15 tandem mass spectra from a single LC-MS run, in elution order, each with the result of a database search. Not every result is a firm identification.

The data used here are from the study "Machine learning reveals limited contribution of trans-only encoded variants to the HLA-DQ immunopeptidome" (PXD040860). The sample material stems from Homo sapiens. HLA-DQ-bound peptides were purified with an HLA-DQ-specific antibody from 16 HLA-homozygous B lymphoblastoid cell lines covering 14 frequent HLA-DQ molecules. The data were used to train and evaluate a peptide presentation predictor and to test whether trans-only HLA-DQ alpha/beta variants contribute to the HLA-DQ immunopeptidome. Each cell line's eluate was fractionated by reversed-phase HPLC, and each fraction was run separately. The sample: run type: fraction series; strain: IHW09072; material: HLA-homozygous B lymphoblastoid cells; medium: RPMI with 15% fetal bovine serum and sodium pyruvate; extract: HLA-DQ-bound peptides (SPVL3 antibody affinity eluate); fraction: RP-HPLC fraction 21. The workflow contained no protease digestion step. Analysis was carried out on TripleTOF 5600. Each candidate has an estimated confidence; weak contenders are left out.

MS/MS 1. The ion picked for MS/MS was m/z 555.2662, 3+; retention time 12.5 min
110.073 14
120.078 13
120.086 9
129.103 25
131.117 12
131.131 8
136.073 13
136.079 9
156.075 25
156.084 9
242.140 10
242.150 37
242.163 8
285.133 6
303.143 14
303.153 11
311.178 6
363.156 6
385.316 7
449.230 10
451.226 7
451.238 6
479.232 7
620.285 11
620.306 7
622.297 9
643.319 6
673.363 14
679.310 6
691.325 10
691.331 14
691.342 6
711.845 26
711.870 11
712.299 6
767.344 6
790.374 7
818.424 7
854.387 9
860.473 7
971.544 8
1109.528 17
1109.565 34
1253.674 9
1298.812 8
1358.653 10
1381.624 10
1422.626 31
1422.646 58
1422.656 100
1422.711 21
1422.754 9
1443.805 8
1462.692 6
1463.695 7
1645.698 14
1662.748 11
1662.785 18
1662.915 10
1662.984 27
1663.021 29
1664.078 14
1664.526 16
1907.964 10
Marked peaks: 110.073: immonium H; 156.075: y1; 242.150: b2; 285.133: y2-H2O; 303.143: y2; 620.285: y5; 691.325: y6; 767.344: y13-NH3++; 854.387: y7; 1358.653: y12-CH4SO; 1422.646: y12
Matches:
* IQPDKNNYAAM(+15.99)VFH	90%
PTMs: oxidation on M11; Elemental formula: C74H110N20O22S; Error: -3.4 ppm; Precursor neutral mass: 1662.777 Da

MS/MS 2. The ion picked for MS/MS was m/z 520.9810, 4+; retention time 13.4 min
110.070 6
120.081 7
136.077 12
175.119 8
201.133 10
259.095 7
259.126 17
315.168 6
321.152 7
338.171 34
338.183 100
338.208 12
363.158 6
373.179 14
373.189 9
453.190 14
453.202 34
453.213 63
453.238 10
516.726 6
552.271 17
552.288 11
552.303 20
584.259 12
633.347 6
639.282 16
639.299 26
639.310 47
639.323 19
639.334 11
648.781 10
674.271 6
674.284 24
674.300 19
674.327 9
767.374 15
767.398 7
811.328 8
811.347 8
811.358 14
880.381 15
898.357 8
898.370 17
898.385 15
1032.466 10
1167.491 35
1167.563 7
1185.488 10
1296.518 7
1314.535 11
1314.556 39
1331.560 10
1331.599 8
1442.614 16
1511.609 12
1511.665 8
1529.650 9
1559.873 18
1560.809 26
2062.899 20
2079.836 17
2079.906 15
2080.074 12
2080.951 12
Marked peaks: 110.070: immonium H; 136.077: immonium Y; 175.119: y1; 315.168: int QSV; 321.152: y2-NH3; 338.183: y2; 373.179: b3; 453.213: y3; 516.726: p-NH3++++; 552.271: y4; 584.259: b9-H2O++; 639.310: y5; 648.781: b10-H2O++; 674.284: b5; 767.374: y6; 811.347: b6; 880.381: b7-H2O; 898.385: b7; 1167.491: b9-H2O; 1185.488: b9; 1296.518: b10-H2O; 1314.556: b10; 1442.614: b11; 1511.609: b12-H2O; 1529.650: b12
Matches:
* RTDWDHSWTEQSVDYR	99%
PTMs: none; Elemental formula: C90H125N27O31; Error: -4.1 ppm; Precursor neutral mass: 2079.895 Da

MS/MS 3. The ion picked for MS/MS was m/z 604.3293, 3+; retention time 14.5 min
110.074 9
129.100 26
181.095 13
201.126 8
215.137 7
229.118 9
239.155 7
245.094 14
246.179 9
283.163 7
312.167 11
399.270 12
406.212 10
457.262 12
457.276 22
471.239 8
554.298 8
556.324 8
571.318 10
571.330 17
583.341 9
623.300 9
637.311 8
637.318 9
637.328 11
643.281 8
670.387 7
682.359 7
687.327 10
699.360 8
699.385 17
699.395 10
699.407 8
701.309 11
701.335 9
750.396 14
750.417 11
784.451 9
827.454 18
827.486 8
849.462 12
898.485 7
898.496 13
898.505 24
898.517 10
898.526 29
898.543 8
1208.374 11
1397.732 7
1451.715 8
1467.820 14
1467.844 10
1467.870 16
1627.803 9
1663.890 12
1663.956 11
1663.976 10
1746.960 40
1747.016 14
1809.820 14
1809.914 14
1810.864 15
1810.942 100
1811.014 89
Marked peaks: 181.095: b2-CH4SO; 245.094: b2; 246.179: y2; 457.276: y4; 554.298: y5-NH3; 571.318: y5; 637.318: b6-CH4SO; 682.359: y6-NH3; 699.385: y6; 701.309: b6; 750.396: b7-CH4SO; 827.486: y7; 898.505: y8; 1467.820: y13; 1663.956: y15
Matches:
* M(+15.99)PVDLELVAKQNPNVK	99%
PTMs: oxidation on M1; Elemental formula: C79H135N21O25S; Error: +0.1 ppm; Precursor neutral mass: 1809.966 Da

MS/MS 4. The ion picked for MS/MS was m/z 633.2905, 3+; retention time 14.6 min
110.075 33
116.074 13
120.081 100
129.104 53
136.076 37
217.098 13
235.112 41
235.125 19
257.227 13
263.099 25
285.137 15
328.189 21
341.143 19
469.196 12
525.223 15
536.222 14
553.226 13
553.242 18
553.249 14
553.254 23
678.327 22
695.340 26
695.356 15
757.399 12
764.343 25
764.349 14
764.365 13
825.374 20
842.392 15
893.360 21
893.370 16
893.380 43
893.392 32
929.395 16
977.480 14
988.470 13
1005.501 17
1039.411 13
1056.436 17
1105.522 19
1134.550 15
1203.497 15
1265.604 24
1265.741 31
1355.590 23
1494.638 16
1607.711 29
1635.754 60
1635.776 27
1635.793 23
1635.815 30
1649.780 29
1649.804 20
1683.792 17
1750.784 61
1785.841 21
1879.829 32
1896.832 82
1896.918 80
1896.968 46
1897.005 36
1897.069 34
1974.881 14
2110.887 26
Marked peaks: 120.081: immonium F; 136.076: immonium Y; 341.143: int PNE; 536.222: b4-NH3; 553.242: b4; 678.327: y7-NH3; 695.340: y7; 764.343: b6; 825.374: y8-NH3; 893.380: b7; 988.470: y9-NH3; 1039.411: b8-NH3; 1056.436: b8; 1203.497: b9; 1494.638: b12; 1607.711: b13
Matches:
* KNM(+15.99)YPNEYFPHGITNG	90%
PTMs: oxidation on M3; Elemental formula: C85H120N22O26S; Error: +1.7 ppm; Precursor neutral mass: 1896.850 Da

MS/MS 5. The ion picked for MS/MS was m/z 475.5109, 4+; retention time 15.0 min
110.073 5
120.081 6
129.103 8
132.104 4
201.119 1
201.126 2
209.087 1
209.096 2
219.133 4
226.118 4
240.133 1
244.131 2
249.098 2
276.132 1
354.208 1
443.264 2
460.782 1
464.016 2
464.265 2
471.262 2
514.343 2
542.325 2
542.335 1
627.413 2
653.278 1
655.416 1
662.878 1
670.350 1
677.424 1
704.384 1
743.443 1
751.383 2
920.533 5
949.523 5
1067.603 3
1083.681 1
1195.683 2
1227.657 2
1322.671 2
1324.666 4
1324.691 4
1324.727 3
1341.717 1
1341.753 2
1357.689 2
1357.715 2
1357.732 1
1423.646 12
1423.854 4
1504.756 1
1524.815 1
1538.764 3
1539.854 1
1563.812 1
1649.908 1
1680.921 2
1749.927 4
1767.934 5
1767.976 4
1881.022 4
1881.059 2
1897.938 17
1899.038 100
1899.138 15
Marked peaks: 110.073: immonium H; 120.081: immonium F; 132.104: y1; 201.126: y2-H2O; 219.133: y2; 226.118: b2-H2O; 244.131: b2; 354.208: b3-H2O; 443.264: b4; 471.262: p-NH3++++; 542.325: b5; 655.416: b6; 670.350: y11-H2O++; 704.384: y6; 920.533: b8; 1067.603: b9; 1324.691: b11; 1357.715: y11; 1680.921: b14; 1749.927: b15-H2O; 1767.934: b15; 1899.038: p
Matches:
* DKKAVIQHFQEKVESL	99%
PTMs: none; Elemental formula: C85H139N23O26; Error: -6.1 ppm; Precursor neutral mass: 1898.014 Da

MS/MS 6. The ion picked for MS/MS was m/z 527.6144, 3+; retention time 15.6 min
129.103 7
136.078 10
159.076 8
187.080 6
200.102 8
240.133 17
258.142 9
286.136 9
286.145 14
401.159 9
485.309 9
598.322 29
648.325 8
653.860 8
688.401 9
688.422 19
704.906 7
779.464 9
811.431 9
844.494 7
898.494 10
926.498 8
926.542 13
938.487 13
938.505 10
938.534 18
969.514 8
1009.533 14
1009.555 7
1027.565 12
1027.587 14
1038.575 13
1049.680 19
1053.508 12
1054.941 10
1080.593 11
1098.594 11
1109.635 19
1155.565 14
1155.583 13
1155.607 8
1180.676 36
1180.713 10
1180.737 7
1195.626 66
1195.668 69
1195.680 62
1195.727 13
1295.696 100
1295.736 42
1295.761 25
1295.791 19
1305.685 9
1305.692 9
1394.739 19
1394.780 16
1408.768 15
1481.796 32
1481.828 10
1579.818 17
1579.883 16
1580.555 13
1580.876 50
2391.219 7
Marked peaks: 240.133: b3-H2O; 258.142: b3; 598.322: y11++; 653.860: y12-NH3++; 779.464: y7; 926.498: y8; 969.514: b10-NH3; 1009.555: y9-H2O; 1027.565: y9; 1080.593: y10-H2O; 1098.594: y10; 1195.668: y11; 1305.692: y12-H2O; 1394.739: y13; 1481.796: y14
Matches:
* VSAQPATFLARSPHV	95%
PTMs: none; Elemental formula: C71H113N21O20; Error: -16.2 ppm; Precursor neutral mass: 1579.821 Da

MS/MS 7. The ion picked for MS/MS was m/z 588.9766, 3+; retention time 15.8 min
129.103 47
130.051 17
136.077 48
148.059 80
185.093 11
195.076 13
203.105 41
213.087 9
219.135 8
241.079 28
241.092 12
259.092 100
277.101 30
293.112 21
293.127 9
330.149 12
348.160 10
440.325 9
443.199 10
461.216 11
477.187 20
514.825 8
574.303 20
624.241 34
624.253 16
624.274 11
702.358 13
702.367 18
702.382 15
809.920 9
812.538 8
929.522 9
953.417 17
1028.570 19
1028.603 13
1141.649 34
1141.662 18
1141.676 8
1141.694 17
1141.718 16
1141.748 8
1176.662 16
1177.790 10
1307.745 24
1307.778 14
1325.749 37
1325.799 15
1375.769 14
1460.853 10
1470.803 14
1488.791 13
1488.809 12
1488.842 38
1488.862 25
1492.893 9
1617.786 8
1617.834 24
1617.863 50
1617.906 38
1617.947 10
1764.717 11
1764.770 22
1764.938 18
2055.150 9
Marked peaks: 130.051: y1-H2O; 136.077: immonium Y; 148.059: y1; 259.092: y2-H2O; 277.101: y2; 440.325: int KVVL; 443.199: b4-H2O; 461.216: b4; 574.303: b5; 624.253: y5; 702.358: b6; 929.522: b8; 1028.603: b9; 1141.676: b10; 1307.745: b12-H2O; 1325.749: b12; 1470.803: b13-H2O; 1488.809: b13; 1617.863: b14
Matches:
* NSKMLQKVVLPSYEE	99%
PTMs: none; Elemental formula: C78H129N19O25S; Error: -2.7 ppm; Precursor neutral mass: 1763.908 Da

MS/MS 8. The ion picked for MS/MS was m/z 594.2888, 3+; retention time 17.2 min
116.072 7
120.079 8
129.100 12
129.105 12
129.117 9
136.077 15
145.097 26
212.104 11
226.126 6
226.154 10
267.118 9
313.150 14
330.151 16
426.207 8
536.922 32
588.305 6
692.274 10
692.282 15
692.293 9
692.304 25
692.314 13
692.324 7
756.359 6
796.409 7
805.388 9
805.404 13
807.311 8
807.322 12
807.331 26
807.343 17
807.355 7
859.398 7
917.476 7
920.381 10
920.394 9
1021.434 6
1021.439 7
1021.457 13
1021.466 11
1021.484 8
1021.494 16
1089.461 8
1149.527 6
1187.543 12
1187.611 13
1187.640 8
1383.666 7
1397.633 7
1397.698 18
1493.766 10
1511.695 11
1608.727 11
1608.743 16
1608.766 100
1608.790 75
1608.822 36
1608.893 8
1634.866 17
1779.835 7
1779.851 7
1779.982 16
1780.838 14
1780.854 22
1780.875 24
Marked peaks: 120.079: immonium F; 145.097: a2; 313.150: int PNT; 536.922: y13+++; 692.304: y5; 756.359: y12++; 807.331: y6; 920.394: y7; 1021.457: y8; 1511.695: y12; 1608.766: y13; 1780.854: p
Matches:
* TAPNTFKTLDSWRDE	90%
PTMs: none; Elemental formula: C78H117N21O27; Error: +1.0 ppm; Precursor neutral mass: 1779.845 Da

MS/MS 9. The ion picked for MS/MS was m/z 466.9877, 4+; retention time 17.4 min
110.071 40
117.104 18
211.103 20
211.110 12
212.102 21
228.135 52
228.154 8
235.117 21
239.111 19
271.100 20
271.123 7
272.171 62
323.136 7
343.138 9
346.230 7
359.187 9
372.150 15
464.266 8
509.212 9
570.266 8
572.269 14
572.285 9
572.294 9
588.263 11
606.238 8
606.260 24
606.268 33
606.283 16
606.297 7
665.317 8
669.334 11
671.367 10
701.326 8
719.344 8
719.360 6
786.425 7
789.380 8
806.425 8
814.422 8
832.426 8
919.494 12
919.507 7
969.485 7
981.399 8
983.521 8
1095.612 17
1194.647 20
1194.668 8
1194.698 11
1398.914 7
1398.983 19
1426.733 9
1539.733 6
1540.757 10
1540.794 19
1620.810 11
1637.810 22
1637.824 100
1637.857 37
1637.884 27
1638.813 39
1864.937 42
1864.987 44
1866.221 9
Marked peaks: 110.071: immonium H; 211.110: b2-NH3; 228.135: b2; 271.100: y2; 372.150: y3; 509.212: y4; 570.266: b5; 606.260: y5; 669.334: int PNMLNV; 701.326: y6-H2O; 719.344: y6; 814.422: y7-H2O; 832.426: y7; 969.485: y8; 1426.733: y12; 1540.757: y13; 1620.810: y14-NH3; 1637.824: y14; 1864.937: p
Matches:
* VQPNMLNVHLLPHTHD	99%
PTMs: none; Elemental formula: C82H129N25O23S; Error: -10.5 ppm; Precursor neutral mass: 1863.922 Da

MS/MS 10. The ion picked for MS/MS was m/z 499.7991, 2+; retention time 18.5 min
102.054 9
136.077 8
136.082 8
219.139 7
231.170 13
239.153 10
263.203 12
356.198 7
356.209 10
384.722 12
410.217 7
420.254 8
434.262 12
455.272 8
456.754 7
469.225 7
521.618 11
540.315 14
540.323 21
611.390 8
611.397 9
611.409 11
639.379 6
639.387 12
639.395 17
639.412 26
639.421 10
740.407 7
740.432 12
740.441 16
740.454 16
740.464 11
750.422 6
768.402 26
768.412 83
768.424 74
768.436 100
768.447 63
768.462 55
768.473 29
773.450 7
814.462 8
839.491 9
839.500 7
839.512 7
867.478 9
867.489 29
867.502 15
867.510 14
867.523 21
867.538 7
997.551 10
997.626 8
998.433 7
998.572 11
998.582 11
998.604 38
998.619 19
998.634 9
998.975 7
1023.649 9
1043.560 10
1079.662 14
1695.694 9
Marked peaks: 102.054: immonium E; 231.170: y2; 356.209: b3; 384.722: b7++; 410.217: b4-NH3; 434.262: b8++; 455.272: y8-H2O++; 540.323: b5; 611.397: a6; 639.395: b6; 740.441: a7; 750.422: b7-H2O; 768.436: b7; 839.512: a8; 867.502: b8; 998.604: p
Matches:
* AQRALVEVL	85%
* GGRVVAVEVL	5%
Different peptides fit this precursor.
PTMs: none; Elemental formula: C44H79N13O13; Error: -8.4 ppm; Precursor neutral mass: 997.584 Da

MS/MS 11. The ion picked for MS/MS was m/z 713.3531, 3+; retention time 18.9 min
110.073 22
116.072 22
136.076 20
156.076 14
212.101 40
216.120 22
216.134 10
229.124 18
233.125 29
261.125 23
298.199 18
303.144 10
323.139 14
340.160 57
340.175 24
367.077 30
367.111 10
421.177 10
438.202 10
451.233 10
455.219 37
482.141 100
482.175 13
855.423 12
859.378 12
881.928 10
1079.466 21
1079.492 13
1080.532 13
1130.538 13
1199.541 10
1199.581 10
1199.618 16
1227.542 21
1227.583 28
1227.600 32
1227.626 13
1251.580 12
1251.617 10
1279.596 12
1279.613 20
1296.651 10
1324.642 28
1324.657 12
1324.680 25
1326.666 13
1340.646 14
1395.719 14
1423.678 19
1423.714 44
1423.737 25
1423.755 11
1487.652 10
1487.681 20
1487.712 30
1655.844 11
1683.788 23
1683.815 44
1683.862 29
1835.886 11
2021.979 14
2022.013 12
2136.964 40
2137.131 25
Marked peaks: 110.073: immonium H; 116.072: y1; 136.076: immonium Y; 212.101: int GPG; 233.125: a2; 261.125: b2; 340.160: b3-H2O; 438.202: y4-NH3; 455.219: y4; 855.423: y8; 881.928: b19-H2O++; 1080.532: y11; 1340.646: b15; 1487.712: b16; 1683.815: b18
Matches:
* YPPPPAGHSGPGPAGFPVPNQP	90%
PTMs: none; Elemental formula: C100H140N26O27; Error: -0.3 ppm; Precursor neutral mass: 2137.037 Da

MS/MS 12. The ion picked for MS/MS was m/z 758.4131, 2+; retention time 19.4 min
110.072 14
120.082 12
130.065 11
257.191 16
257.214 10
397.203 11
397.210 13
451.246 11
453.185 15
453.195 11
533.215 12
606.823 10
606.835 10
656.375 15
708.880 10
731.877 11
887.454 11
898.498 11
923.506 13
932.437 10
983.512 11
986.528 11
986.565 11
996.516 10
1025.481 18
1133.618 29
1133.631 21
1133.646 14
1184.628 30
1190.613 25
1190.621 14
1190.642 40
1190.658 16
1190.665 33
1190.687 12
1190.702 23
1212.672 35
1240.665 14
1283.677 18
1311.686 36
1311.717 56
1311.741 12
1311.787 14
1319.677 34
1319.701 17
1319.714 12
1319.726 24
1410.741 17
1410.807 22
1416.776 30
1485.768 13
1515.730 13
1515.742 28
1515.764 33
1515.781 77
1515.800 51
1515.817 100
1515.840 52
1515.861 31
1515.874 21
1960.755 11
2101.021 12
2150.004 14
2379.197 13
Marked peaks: 708.880: y14++; 923.506: y9; 1133.631: y11; 1190.658: y12; 1212.672: a12; 1240.665: b12; 1311.717: b13; 1319.701: y13; 1416.776: y14; 1515.817: p
Matches:
* VPEGPLYRVAGTAVS	90%
PTMs: none; Elemental formula: C68H110N18O21; Error: +1.6 ppm; Precursor neutral mass: 1514.812 Da

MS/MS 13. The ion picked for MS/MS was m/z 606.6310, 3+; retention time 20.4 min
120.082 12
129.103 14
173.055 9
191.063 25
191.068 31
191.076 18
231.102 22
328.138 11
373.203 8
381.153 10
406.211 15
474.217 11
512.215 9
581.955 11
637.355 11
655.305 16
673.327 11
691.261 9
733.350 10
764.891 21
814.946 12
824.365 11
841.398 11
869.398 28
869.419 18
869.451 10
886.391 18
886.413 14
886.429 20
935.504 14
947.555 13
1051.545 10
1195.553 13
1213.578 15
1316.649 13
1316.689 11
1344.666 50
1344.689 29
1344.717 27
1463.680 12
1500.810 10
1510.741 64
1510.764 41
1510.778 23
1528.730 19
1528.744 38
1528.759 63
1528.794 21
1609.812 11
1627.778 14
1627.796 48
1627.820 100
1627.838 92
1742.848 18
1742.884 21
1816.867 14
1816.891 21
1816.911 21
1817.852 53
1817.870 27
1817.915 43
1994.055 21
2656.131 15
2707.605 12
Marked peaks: 120.082: immonium F; 173.055: y2-H2O; 191.068: y2; 474.217: y5; 764.891: b13++; 841.398: a7; 869.398: b7; 1213.578: b10-H2O; 1344.666: b11; 1510.741: b13-H2O; 1528.759: b13; 1609.812: b14-H2O; 1627.820: b14; 1742.848: b15
Matches:
* (-17.03)-QSVDYRHKFSLPSVDG	90%
PTMs: cyclisation to pyroglutamate on the N-terminus; Elemental formula: C81H120N22O26; Error: -1.8 ppm; Precursor neutral mass: 1816.871 Da

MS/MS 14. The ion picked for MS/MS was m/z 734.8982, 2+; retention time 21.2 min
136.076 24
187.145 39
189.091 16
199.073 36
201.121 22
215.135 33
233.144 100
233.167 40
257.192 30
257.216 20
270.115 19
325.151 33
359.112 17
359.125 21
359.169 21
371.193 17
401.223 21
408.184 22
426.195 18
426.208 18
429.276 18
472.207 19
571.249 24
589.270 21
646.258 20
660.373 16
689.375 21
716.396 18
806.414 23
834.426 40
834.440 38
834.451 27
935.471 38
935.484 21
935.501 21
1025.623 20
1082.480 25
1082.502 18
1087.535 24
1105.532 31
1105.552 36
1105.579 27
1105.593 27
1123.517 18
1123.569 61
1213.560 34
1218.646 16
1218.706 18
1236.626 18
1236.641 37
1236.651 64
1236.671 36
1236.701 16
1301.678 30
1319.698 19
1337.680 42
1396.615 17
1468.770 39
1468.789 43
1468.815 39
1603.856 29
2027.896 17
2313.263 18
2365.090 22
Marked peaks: 136.076: immonium Y; 325.151: b4-H2O; 426.195: b5-H2O; 429.276: y4-H2O; 589.270: b6-H2O; 834.440: b8; 935.484: b9; 1105.552: b11-H2O; 1123.569: b11; 1218.646: b12-H2O; 1236.651: b12; 1319.698: b13-H2O; 1468.789: p
Matches:
* SGPTTYKVTSTLTI	90%
PTMs: none; Elemental formula: C65H109N15O23; Error: -0.2 ppm; Precursor neutral mass: 1467.782 Da

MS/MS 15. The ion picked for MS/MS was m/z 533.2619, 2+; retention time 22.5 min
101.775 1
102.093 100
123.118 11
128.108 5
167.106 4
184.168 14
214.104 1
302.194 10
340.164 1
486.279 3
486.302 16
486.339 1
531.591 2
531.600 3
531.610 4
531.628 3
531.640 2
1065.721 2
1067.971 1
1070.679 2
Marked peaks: nothing assigned
Matches:
* FANLPNQVY	35%
Precursor neutral mass: 1064.509 Da